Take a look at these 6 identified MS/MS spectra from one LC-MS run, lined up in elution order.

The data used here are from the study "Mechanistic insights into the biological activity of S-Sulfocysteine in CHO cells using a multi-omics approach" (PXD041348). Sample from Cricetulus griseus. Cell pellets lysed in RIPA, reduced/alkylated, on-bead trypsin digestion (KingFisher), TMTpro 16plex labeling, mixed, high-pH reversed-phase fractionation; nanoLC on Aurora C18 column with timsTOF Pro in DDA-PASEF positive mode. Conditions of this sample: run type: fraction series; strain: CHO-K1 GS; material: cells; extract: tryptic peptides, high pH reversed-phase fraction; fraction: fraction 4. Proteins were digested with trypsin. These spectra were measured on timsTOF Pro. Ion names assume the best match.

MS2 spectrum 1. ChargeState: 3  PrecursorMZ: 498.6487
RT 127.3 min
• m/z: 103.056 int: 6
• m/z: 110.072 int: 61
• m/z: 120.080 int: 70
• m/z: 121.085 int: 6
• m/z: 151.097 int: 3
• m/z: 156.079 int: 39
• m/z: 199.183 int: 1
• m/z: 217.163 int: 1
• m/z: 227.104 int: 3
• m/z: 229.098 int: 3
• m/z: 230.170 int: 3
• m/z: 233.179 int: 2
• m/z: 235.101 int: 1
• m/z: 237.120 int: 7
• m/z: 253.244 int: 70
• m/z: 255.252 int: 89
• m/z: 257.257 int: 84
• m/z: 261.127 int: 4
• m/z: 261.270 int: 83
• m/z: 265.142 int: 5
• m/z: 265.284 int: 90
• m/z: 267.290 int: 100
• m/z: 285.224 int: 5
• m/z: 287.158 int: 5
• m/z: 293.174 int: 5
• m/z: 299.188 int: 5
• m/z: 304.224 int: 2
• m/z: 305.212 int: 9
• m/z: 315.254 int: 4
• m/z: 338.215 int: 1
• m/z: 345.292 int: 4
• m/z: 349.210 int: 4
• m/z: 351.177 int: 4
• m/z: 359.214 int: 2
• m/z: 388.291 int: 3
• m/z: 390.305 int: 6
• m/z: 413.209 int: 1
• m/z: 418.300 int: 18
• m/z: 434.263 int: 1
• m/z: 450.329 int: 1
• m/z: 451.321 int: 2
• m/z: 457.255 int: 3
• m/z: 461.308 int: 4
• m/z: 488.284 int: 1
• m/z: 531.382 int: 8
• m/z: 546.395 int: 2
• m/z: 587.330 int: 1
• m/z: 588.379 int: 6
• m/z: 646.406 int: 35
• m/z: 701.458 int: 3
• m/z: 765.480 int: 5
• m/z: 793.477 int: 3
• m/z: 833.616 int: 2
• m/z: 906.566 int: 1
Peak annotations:
m/z 110.072: immonium H
m/z 120.080: immonium F
m/z 121.085: immonium F 13C
m/z 156.079: y1
m/z 305.212: intact tag
m/z 390.305: a1
m/z 418.300: b1
m/z 531.382: b2
m/z 588.379: y2
m/z 646.406: b3
m/z 701.458: y3
m/z 765.480: a4
m/z 793.477: b4
m/z 906.566: b5
Peptide matches:
1. [TMTpro]-LLDFIK[TMTpro]H (98%)
Molecular formula: C59[13C]14H118N12[15N]4O16 | Theoretical neutral mass: 1492.9263 Da | Observed mass: 1492.924 Da

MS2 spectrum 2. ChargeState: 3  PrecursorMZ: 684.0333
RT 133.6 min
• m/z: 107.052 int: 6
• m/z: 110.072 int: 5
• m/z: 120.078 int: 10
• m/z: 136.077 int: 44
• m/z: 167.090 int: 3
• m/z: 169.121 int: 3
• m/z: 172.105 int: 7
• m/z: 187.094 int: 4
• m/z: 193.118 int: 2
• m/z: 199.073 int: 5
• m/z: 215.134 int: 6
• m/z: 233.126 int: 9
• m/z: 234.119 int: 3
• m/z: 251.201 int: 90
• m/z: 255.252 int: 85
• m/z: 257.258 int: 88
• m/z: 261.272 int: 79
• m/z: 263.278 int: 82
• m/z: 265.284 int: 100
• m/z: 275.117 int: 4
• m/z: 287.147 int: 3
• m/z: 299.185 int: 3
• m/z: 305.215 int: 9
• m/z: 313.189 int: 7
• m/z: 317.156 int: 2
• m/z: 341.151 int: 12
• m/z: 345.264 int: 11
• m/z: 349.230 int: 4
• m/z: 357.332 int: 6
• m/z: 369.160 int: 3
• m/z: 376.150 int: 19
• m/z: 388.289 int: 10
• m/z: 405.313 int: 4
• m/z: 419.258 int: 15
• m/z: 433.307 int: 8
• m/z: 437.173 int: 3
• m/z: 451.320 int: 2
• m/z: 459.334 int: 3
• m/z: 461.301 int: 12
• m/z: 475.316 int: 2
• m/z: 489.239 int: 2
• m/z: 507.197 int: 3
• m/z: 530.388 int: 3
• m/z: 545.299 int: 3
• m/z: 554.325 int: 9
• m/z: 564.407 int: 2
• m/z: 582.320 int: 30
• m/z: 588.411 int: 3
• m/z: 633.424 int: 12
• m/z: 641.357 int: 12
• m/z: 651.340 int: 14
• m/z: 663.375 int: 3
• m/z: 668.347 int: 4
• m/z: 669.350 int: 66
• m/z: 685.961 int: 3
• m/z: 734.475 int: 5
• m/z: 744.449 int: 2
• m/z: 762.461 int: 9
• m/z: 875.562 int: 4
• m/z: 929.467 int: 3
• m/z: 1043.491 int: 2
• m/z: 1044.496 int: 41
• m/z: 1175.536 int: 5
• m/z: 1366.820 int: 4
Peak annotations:
m/z 136.077: immonium Y
m/z 305.215: intact tag
m/z 376.150: int(PYD)
m/z 419.258: b1
m/z 433.307: y1-H2O
m/z 451.320: y1
m/z 554.325: a2
m/z 564.407: y2
m/z 582.320: b2
m/z 633.424: y3
m/z 641.357: a3
m/z 651.340: b3-H2O
m/z 669.350: b3
m/z 744.449: y4-H2O
m/z 762.461: y4
m/z 875.562: y5
m/z 929.467: b5
m/z 1044.496: b6
m/z 1175.536: b7
Peptide matches:
1. [TMTpro]-NYSPYDMLES[Dehydrated]IK[TMTpro] (90%)
Molecular formula: C81[13C]14H146N16[15N]4O27S | Theoretical neutral mass: 2049.0738 Da | Organism: Cricetulus griseus | Observed mass: 2049.078 Da

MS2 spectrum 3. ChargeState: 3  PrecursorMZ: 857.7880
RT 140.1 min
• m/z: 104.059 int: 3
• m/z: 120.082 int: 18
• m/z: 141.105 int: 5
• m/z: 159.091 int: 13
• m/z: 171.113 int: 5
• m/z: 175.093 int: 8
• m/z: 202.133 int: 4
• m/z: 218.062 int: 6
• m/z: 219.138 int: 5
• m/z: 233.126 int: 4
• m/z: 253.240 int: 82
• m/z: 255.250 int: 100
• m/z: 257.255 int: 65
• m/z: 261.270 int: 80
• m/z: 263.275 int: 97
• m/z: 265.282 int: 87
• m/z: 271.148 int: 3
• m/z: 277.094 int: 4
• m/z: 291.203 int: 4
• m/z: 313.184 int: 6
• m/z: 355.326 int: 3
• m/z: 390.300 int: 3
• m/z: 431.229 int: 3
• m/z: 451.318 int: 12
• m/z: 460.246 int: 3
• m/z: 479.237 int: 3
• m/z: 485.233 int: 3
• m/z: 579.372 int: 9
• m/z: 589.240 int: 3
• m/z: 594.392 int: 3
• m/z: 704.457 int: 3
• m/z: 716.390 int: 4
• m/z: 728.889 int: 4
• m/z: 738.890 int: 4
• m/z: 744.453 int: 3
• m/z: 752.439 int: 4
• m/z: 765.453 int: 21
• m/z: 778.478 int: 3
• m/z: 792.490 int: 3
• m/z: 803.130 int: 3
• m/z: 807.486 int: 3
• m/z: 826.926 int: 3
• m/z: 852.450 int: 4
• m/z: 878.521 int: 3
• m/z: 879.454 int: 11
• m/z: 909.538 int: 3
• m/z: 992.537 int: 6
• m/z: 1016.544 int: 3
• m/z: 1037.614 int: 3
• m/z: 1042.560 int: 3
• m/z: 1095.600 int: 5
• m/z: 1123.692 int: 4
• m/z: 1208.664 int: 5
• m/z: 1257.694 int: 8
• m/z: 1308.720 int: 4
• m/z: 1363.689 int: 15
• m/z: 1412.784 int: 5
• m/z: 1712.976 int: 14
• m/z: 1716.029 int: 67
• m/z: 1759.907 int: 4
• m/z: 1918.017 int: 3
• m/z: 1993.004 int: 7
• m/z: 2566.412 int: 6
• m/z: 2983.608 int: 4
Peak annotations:
m/z 159.091: immonium W
m/z 451.318: y1
m/z 579.372: y2
m/z 716.390: b5-CH4SO
m/z 765.453: y3
m/z 879.454: b6
m/z 992.537: b7
m/z 1095.600: y6
m/z 1208.664: y7
m/z 1363.689: b10
m/z 1993.004: b15
Peptide matches:
1. [TMTpro]-PM[Oxidation]GSSVLDQQLGC[Carbamidomethyl]LWQK[TMTpro] (85%)
Molecular formula: C100[13C]14H185N25[15N]4O33S2 | Theoretical neutral mass: 2570.3482 Da | Observed mass: 2570.342 Da

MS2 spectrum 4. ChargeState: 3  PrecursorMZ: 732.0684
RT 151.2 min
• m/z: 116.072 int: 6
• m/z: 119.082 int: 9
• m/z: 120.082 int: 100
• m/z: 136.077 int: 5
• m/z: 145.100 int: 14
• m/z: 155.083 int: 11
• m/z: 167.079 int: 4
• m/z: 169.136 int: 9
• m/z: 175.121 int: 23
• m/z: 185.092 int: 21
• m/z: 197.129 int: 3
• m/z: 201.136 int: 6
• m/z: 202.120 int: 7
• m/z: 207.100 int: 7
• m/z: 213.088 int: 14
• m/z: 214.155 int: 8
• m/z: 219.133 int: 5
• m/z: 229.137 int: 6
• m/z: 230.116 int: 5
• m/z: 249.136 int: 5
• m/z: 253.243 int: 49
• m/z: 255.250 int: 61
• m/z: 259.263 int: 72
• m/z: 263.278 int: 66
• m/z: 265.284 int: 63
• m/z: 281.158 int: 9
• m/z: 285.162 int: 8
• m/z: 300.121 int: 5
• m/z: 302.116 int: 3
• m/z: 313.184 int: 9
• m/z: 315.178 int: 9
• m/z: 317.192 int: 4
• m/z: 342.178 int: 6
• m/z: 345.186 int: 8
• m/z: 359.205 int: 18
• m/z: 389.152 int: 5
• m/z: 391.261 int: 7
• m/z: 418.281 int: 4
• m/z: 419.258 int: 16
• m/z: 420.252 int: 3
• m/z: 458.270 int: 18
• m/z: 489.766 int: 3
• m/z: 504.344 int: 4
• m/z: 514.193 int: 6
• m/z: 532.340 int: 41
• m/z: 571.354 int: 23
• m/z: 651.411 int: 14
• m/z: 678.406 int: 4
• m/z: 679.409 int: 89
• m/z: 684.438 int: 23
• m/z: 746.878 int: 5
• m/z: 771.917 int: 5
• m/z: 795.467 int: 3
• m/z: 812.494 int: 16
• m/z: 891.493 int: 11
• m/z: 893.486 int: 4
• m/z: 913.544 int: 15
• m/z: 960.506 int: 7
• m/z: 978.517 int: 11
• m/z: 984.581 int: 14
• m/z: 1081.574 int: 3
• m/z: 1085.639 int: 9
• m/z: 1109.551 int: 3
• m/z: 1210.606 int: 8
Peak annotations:
m/z 120.082: immonium F
m/z 175.121: y1
m/z 185.092: int(PS)
m/z 197.129: int(VP)
m/z 213.088: int(PD)
m/z 342.178: y3-NH3
m/z 359.205: y3
m/z 391.261: a1
m/z 419.258: b1
m/z 458.270: y4
m/z 504.344: a2
m/z 532.340: b2
m/z 571.354: y5
m/z 651.411: a3
m/z 679.409: b3
m/z 684.438: y6
m/z 795.467: y7-NH3
m/z 812.494: y7
m/z 891.493: b5
m/z 913.544: y8
m/z 960.506: b6-H2O
m/z 978.517: b6
m/z 984.581: y9
m/z 1085.639: y10
m/z 1109.551: b7
m/z 1210.606: b8
Peptide matches:
1. [TMTpro]-NLFPDSMTATQLLVPSR (99%)
Molecular formula: C91[13C]7H161N23[15N]2O29S | Theoretical neutral mass: 2193.1788 Da | Organism: Cricetulus griseus | Observed mass: 2193.183 Da

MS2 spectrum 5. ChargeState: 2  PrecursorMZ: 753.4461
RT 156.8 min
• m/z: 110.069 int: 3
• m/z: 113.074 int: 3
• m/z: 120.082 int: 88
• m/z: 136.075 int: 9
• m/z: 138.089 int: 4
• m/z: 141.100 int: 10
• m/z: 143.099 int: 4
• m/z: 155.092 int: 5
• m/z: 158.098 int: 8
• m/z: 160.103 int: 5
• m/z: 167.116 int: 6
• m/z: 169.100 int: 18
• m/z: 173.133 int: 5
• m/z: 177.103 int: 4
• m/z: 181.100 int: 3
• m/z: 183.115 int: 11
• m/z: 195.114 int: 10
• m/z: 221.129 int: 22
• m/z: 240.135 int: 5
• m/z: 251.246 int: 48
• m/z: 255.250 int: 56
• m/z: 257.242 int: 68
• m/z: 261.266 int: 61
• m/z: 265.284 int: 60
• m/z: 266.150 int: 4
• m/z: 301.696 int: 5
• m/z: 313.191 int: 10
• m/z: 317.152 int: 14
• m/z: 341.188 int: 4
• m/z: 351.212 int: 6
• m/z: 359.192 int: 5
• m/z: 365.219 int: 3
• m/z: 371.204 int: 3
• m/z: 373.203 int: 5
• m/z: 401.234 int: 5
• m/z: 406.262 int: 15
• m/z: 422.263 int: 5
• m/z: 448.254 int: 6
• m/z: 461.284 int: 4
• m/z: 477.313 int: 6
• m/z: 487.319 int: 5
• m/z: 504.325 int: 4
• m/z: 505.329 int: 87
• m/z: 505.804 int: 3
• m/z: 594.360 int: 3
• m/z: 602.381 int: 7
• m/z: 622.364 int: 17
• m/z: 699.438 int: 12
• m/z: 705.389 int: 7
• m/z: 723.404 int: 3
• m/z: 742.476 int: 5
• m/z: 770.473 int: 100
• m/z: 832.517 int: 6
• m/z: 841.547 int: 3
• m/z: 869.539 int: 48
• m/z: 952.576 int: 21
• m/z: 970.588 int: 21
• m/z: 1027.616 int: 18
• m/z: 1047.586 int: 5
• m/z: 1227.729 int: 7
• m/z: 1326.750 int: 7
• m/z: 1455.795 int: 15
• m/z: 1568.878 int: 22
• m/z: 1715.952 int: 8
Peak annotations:
m/z 120.082: immonium F
m/z 167.116: int(PP-CO)
m/z 195.114: int(PP)
m/z 266.150: int(PPA)
m/z 359.192: int(TGVT)
m/z 365.219: int(VPPA)
m/z 406.262: b1
m/z 461.284: y4-H2O
m/z 487.319: b2-H2O
m/z 505.329: b2
m/z 602.381: b3
m/z 699.438: b4
m/z 742.476: a5
m/z 770.473: b5
m/z 841.547: a6
m/z 869.539: b6
m/z 952.576: b7-H2O
m/z 970.588: b7
m/z 1027.616: b8
m/z 1227.729: b10
Peptide matches:
1. [TMTpro]-TVPPAVTGVTFL (99%)
Molecular formula: C65[13C]7H117N13[15N]2O19 | Theoretical neutral mass: 1504.8826 Da | Organism: Cricetulus griseus | Observed mass: 1504.878 Da

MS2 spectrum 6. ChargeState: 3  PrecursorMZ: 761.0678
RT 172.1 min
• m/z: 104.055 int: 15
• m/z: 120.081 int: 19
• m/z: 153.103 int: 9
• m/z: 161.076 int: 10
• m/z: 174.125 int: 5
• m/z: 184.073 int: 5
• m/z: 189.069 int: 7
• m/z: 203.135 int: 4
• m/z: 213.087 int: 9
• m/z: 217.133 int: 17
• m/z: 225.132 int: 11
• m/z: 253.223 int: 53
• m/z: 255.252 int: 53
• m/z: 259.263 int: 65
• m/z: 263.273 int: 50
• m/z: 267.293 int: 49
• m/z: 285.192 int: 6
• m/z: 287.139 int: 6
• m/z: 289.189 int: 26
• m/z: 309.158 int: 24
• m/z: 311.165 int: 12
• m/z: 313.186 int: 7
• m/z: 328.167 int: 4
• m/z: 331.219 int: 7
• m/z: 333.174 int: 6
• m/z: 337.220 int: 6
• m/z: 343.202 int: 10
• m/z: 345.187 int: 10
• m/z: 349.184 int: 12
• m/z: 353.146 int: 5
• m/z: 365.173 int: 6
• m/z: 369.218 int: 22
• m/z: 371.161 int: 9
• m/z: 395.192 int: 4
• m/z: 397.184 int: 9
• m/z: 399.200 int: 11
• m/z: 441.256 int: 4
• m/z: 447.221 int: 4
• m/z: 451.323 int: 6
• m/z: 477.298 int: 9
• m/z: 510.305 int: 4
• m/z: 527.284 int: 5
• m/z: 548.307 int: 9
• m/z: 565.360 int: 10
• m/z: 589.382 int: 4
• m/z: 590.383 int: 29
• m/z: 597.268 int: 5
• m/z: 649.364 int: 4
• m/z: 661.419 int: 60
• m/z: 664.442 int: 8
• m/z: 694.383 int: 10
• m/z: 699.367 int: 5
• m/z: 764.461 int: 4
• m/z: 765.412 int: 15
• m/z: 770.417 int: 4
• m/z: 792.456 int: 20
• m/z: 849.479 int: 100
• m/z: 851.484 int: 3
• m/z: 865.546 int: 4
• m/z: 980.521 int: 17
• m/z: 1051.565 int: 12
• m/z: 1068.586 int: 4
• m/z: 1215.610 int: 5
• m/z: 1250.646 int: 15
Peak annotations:
m/z 104.055: immonium M
m/z 120.081: immonium F
m/z 203.135: y2
m/z 313.186: int(QAL)
m/z 447.221: int(TPFT)
m/z 477.298: b2
m/z 548.307: y5
m/z 590.383: b3
m/z 661.419: b4
m/z 764.461: a5
m/z 792.456: b5
m/z 849.479: b6
m/z 980.521: b7
m/z 1051.565: b8
m/z 1250.646: b10
Peptide matches:
1. [TMTpro]-TAIAMGMAQALGPDTPFTAI (99%)
Molecular formula: C95[13C]7H166N22[15N]2O30S2 | Theoretical neutral mass: 2280.1819 Da | Observed mass: 2280.182 Da